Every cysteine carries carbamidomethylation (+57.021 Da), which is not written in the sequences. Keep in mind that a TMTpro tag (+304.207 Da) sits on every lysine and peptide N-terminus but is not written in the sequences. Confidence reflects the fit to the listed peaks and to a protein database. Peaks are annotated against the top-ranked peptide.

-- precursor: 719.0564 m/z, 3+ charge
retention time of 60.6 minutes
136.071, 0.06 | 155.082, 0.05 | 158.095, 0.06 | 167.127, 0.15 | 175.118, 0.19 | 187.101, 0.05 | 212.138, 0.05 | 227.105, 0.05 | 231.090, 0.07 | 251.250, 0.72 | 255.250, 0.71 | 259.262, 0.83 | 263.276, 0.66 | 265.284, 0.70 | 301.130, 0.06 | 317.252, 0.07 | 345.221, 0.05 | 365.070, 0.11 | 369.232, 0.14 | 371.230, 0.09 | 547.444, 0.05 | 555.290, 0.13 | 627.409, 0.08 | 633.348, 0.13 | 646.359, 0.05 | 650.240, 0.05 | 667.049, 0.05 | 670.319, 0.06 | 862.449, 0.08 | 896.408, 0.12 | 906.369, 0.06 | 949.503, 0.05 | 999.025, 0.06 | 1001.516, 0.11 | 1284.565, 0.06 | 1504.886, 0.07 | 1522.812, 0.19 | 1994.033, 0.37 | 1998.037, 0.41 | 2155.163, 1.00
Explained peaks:
175.118 → y1
555.290 → y5
670.319 → y6
896.408 → y8
1522.812 → y11
633.348 → b3
158.095 → y1-NH3
2155.163 → prec
Possible sequences:
* QAEPPKPEDGEPPR [probable]
PTMs: only the fixed ones | Elemental formula: C82[13C]14H153N21[15N]4O30 | Monoisotopic mass: 2154.1566 Da | Error: -4.3 ppm | Matched intensity: 23% | Neutral mass: 2154.147 Da

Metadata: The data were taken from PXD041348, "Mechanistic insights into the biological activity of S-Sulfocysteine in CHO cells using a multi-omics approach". The specimen is from Cricetulus griseus. The sample: run type: fraction series; strain: CHO-K1 GS; material: cells; extract: tryptic peptides, high pH reversed-phase fraction; fraction: fraction 1. Proteolytic enzyme: trypsin. The instrument in this experiment was timsTOF Pro.